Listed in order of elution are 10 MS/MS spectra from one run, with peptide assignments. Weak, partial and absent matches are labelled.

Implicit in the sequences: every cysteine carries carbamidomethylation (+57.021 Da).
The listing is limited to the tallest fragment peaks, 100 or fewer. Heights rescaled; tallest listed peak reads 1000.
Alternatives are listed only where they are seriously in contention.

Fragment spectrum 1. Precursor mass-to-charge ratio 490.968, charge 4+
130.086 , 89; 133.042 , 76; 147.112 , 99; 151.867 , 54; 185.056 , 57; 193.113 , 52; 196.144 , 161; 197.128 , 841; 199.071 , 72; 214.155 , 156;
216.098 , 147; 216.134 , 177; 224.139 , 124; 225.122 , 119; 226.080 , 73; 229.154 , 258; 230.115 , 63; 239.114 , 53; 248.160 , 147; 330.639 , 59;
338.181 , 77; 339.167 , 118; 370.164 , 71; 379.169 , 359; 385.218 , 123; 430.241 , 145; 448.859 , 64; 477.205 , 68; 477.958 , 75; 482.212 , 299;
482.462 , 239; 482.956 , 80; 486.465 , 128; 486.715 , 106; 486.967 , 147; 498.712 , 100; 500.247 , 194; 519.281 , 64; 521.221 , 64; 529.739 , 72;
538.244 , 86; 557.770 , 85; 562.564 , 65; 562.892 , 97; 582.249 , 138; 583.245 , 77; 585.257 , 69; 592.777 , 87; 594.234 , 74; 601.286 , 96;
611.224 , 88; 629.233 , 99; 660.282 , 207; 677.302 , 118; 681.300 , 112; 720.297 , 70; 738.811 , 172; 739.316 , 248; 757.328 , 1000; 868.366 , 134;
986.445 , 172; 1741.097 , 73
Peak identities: y(1) = 147.11, y(2) = 248.16, y(3) = 385.22, y(3) 2+ = 193.11, y(4) = 500.25, y(5) = 660.28, y(5) 2+ = 330.64, y(6) = 757.33, y(6) 2+ = 379.17, y(8) = 986.45, y(9) 2+ = 557.77, y(10) 2+ = 601.29, y(11) 2+ = 681.30, y(12) 2+ = 738.81, y(1)-NH3 = 130.09, y(6)-H2O = 739.32, y(6)-H2O 2+ = 370.16, y(7)-NH3 = 868.37, y(10)-NH3 2+ = 592.78, b(2)-H2O = 224.14, b(2)-NH3 = 225.12, b(3)-H2O = 338.18, b(3)-NH3 = 339.17, b(5)-H2O = 582.25, b(5)-NH3 = 583.25, b(9)-H2O 2+ = 529.74, a(2) = 214.16, precursor-H2O 4+ = 486.47, precursor-NH3 4+ = 486.72, int(SK) = 216.13, int(TQ) = 230.12, int(HT) = 239.11, int(PCDHT) = 611.22, imm C(cam) = 133.04, precursor-NH3 4+ M+1 = 486.97
Top candidate: QLNEDCSKTQPCDHTK
P(correct): 0.99
Alternatives: none in contention

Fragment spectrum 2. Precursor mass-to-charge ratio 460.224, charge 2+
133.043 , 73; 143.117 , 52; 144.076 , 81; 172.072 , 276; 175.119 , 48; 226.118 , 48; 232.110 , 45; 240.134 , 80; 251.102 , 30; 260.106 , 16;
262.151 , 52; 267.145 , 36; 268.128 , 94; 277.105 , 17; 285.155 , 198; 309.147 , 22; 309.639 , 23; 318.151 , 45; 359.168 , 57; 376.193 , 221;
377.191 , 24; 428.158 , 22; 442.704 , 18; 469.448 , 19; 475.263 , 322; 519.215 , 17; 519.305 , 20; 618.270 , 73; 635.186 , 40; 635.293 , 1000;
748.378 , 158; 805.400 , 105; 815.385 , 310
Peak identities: y(1) = 175.12, y(2) = 262.15, y(3) = 376.19, y(4) = 475.26, y(5) = 635.29, y(5) 2+ = 318.15, y(6) = 748.38, y(7) = 805.40, b(2) = 172.07, b(3) = 285.16, y(3)-NH3 = 359.17, y(5)-NH3 = 618.27, y(5)-H2O 2+ = 309.15, y(5)-NH3 2+ = 309.64, b(3)-H2O = 267.15, b(3)-NH3 = 268.13, b(4)-NH3 = 428.16, a(2) = 144.08, int(CV-CO) = 232.11, int(CV) = 260.11, imm C(cam) = 133.04
Top candidate: NGLCVNSR
P(correct): 0.99
Alternatives: none in contention

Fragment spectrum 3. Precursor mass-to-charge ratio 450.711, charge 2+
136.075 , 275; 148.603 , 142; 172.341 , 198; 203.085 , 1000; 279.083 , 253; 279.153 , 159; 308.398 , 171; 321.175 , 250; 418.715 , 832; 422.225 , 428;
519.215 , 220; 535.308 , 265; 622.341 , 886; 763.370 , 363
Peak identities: y(3) = 321.18, y(4) = 422.23, y(5) = 535.31, y(6) = 622.34, b(2) = 279.08, precursor-CH4SO 2+ = 418.72
Top candidate: MM(ox)SLTSSK
P(correct): 0.50
Alternatives: M(ox)MSLTSSK 0.45
The peaks do not settle the modification site.

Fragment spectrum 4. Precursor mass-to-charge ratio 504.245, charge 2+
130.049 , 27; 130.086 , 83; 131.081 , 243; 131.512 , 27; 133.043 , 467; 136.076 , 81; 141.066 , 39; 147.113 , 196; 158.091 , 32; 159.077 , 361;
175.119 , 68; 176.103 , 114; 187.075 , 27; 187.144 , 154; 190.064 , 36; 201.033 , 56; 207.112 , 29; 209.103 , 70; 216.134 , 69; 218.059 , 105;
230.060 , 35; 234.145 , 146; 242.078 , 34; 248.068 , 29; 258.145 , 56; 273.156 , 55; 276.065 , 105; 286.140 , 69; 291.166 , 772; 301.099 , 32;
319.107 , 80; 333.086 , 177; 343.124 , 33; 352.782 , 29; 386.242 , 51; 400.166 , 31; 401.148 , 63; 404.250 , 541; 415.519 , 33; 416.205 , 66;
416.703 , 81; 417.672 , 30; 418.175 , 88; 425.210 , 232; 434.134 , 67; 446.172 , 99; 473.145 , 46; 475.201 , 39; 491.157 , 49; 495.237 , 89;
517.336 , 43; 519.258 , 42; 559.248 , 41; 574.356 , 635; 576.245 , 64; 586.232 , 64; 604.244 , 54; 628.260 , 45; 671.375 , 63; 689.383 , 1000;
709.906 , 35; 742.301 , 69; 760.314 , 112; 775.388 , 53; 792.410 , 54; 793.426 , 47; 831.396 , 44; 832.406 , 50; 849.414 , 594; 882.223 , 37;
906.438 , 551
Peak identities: y(1) = 147.11, y(2) = 234.15, y(3) = 291.17, y(4) = 404.25, y(5) = 517.34, y(6) = 574.36, y(7) = 689.38, y(8) = 849.41, y(8) 2+ = 425.21, y(9) = 906.44, b(2) = 159.08, b(3) = 319.11, b(4) = 434.13, b(5) = 491.16, b(6) = 604.24, y(1)-NH3 = 130.09, y(2)-H2O = 216.13, y(3)-H2O = 273.16, y(4)-H2O = 386.24, y(7)-H2O = 671.38, y(8)-H2O = 831.40, y(8)-H2O 2+ = 416.21, b(2)-H2O = 141.07, b(3)-H2O = 301.10, b(5)-H2O = 473.15, b(6)-H2O = 586.23, a(2) = 131.08, a(6) = 576.25, precursor-H2O 2+ = 495.24, int(GC-CO) = 190.06, int(GC) = 218.06, int(CD-CO) = 248.07, int(IGS) = 258.15, int(CD) = 276.07, int(DGI) = 286.14, int(GCD) = 333.09, int(CDGI) = 446.17, imm C(cam) = 133.04
Top candidate: TGCDGIIGSK
P(correct): 0.99
Alternatives: none in contention

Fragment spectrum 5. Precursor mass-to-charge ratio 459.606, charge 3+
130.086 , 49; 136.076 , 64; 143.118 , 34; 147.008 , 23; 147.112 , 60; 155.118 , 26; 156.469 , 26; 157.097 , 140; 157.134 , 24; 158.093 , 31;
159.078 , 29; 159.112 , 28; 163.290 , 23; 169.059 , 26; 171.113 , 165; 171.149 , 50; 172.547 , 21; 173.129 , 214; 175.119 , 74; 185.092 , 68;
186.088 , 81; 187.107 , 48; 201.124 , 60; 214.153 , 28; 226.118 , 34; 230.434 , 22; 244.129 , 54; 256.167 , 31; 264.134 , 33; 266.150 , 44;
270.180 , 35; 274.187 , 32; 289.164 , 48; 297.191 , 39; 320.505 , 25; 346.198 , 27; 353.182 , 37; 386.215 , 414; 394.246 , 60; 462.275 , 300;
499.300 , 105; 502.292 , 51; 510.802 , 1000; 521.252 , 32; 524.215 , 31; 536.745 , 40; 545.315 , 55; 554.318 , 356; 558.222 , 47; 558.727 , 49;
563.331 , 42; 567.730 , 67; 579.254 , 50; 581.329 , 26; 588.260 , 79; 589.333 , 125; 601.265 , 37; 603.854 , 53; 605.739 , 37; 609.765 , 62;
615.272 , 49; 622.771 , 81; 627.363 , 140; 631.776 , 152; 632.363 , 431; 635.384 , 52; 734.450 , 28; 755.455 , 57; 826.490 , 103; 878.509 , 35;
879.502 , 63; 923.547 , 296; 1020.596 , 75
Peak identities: y(1) = 175.12, y(3) = 289.16, y(4) = 386.22, y(5) = 499.30, y(6) = 627.36, y(7) = 755.46, y(8) = 826.49, y(9) = 923.55, y(9) 2+ = 462.28, y(10) = 1020.60, y(10) 2+ = 510.80, y(11) 2+ = 554.32, y(12) 2+ = 603.85, y(13) 2+ = 632.36, b(2) = 171.11, b(3) = 270.18, b(9) = 878.51, y(1)-NH3 = 158.09, y(10)-NH3 2+ = 502.29, y(11)-H2O 2+ = 545.32, a(2) = 143.12, int(GV) = 157.10, int(VS-CO) = 159.11, int(SP) = 185.09, int(VS) = 187.11, int(GVS-H2O) = 226.12, int(GVS) = 244.13, int(PPA) = 266.15, int(PAK) = 297.19, int(SPPA) = 353.18, int(PPAK) = 394.25, int(PPAKQL) = 635.38
Top candidate: IGVSPPAKQLPGGR
P(correct): 0.99
Alternatives: none in contention

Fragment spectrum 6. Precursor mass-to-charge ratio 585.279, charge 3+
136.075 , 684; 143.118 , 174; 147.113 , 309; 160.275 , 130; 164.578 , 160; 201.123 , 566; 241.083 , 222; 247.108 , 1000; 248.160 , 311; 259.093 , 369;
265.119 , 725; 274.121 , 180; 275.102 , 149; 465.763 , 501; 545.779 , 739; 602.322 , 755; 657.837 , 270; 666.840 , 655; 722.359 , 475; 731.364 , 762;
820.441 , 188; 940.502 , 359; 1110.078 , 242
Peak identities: y(1) = 147.11, y(2) = 248.16, y(9) 2+ = 465.76, y(10) 2+ = 545.78, y(11) 2+ = 602.32, y(12) 2+ = 666.84, y(13) 2+ = 731.36, y(12)-H2O 2+ = 657.84, y(13)-H2O 2+ = 722.36, b(2)-H2O = 275.10, a(2) = 265.12, int(EE-H2O) = 241.08, int(EE) = 259.09, int(LC) = 274.12, imm Y = 136.08
Top candidate: EYEELCPRGPGFATK
P(correct): 0.99
Alternatives: none in contention

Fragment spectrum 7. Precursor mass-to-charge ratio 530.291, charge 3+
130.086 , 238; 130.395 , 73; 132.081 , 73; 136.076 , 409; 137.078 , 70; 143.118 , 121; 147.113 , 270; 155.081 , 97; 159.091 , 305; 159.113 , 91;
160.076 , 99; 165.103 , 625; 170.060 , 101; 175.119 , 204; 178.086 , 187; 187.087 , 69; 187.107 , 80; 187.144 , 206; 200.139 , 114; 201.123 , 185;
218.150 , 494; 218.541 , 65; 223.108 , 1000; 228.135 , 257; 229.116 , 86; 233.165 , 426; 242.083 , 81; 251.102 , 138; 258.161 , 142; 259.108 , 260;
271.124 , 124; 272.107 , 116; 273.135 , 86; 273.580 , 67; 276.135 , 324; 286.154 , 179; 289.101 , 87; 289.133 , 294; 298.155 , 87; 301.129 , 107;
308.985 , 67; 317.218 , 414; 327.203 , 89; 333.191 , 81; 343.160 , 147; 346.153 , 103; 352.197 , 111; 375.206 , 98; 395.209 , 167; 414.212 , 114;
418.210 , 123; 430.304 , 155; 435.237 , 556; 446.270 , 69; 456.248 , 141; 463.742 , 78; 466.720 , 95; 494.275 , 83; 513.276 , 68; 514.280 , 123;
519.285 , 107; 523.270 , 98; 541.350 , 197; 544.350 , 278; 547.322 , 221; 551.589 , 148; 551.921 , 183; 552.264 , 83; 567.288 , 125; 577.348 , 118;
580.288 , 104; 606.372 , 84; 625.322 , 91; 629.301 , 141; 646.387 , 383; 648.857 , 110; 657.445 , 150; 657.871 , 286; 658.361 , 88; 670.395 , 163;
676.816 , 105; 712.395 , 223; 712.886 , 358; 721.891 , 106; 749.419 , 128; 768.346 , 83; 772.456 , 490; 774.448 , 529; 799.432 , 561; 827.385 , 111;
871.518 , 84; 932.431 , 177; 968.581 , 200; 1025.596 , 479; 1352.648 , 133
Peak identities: y(1) = 147.11, y(2) = 218.15, y(3) = 317.22, y(3) 2+ = 159.11, y(4) = 430.30, y(5) = 544.35, y(7) = 772.46, y(8) = 871.52, y(9) = 968.58, y(10) = 1025.60, y(11) 2+ = 577.35, b(2) = 276.14, b(8) = 932.43, b(8) 2+ = 466.72, b(9) 2+ = 523.27, b(10) 2+ = 580.29, b(13) 2+ = 721.89, y(1)-NH3 = 130.09, y(2)-H2O = 200.14, y(2)-NH3 = 201.12, y(12)-NH3 2+ = 648.86, y(13)-H2O 2+ = 712.40, y(13)-NH3 2+ = 712.89, b(2)-NH3 = 259.11, int(NIV) = 327.20, int(DIN) = 343.16, int(CKG) = 346.15, int(DINI) = 456.25
Top candidate: FQCKGPVDINIVAK
P(correct): 0.99
Alternatives: none in contention

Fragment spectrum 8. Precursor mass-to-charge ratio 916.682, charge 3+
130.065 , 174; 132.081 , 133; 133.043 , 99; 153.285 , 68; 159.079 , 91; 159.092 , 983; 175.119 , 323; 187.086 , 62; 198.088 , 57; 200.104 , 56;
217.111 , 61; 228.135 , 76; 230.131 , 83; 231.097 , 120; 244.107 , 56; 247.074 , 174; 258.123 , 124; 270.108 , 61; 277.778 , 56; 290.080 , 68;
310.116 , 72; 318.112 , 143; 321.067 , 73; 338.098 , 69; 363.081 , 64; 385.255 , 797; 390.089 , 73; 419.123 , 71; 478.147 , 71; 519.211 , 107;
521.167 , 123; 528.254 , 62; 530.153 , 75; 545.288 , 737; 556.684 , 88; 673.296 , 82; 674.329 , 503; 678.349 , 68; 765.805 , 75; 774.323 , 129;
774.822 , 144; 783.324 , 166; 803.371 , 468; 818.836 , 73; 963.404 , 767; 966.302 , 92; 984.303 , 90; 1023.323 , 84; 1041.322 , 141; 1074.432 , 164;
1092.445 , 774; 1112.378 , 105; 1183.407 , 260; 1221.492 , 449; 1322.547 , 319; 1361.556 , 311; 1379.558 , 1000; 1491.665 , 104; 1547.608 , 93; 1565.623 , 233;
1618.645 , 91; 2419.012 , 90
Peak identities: y(1) = 175.12, y(3) = 385.26, y(4) = 545.29, y(5) = 674.33, y(6) = 803.37, y(7) = 963.40, y(8) = 1092.45, y(9) = 1221.49, y(10) = 1322.55, y(11) = 1379.56, y(12) = 1565.62, y(12) 2+ = 783.32, y(13) 2+ = 818.84, b(2) = 247.07, b(3) = 318.11, b(4) = 478.15, b(8) = 984.30, b(9) = 1041.32, b(10) = 1112.38, b(11) = 1183.41, y(4)-NH3 = 528.25, y(8)-H2O = 1074.43, y(11)-H2O = 1361.56, y(12)-H2O = 1547.61, y(12)-H2O 2+ = 774.32, y(12)-NH3 2+ = 774.82, y(13)-H2O = 1618.65, b(8)-H2O = 966.30, b(9)-H2O = 1023.32, int(GAA) = 200.10, int(VGA) = 228.14, int(AW-CO) = 230.13, int(TE) = 231.10, int(WG) = 244.11, int(AW) = 258.12, int(EC) = 290.08, int(CC) = 321.07, int(EEC) = 419.12, imm C(cam) = 133.04, imm W = 159.09
Top candidate: MDACCCSVGAAWGTEECEECPLR
P(correct): 0.99
Alternatives: none in contention

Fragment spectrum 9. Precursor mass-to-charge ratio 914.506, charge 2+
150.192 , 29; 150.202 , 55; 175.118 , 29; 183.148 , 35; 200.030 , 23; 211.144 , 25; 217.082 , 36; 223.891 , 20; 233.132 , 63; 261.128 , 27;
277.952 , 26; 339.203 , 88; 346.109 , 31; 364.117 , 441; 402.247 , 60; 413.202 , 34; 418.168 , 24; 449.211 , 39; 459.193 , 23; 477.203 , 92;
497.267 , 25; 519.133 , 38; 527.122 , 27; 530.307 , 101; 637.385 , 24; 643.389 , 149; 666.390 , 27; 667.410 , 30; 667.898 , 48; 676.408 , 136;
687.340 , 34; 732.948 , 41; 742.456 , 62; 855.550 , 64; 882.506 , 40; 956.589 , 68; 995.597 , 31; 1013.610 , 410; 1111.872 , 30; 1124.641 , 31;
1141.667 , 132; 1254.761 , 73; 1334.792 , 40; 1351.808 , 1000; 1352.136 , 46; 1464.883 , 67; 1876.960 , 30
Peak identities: y(1) = 175.12, y(3) = 402.25, y(4) = 530.31, y(5) = 643.39, y(6) = 742.46, y(7) = 855.55, y(8) = 956.59, y(9) = 1013.61, y(10) = 1141.67, y(11) = 1254.76, y(12) = 1351.81, y(12) 2+ = 676.41, y(13) = 1464.88, y(13) 2+ = 732.95, b(2) = 217.08, b(3) = 364.12, b(4) = 477.20, b(6) = 687.34, y(9)-H2O = 995.60, y(10)-NH3 = 1124.64, y(12)-NH3 = 1334.79, y(12)-NH3 2+ = 667.90, b(3)-H2O = 346.11, b(4)-CH4SO = 413.20, b(4)-H2O = 459.19, precursor-CH4SO 2+ = 882.51, int(LP-CO) = 183.15, int(LP) = 211.14, int(M(ox)L-CO) = 233.13, int(M(ox)L) = 261.13, int(PLQ) = 339.20
Top candidate: SEM(ox)LPLQGTLVIQNLR
P(correct): 0.99
Alternatives: none in contention

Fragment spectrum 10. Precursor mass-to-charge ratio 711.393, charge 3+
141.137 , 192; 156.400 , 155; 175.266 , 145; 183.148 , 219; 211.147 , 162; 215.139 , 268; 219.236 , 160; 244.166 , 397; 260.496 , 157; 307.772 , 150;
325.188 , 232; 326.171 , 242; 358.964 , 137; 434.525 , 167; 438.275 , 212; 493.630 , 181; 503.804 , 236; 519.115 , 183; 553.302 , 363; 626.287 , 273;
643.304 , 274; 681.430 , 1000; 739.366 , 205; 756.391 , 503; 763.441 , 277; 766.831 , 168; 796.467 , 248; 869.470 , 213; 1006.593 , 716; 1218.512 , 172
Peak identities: y(2) = 244.17, y(6) = 681.43, y(9) = 1006.59, y(9) 2+ = 503.80, b(2) = 215.14, b(6) = 643.30, b(7) = 756.39, b(8) = 869.47, b(7)-NH3 = 739.37, int(PNL) = 325.19, int(PLD) = 326.17, int(PNLI) = 438.28
Top candidate: ITNEGQILEQPLDPNLIPK
P(correct): 0.90
Alternatives: none in contention

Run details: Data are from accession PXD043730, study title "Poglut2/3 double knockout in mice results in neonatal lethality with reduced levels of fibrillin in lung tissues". Origin (species): Mus musculus. Protein digestion was performed with trypsin. Instrument and fragmentation method: Q Exactive, HCD.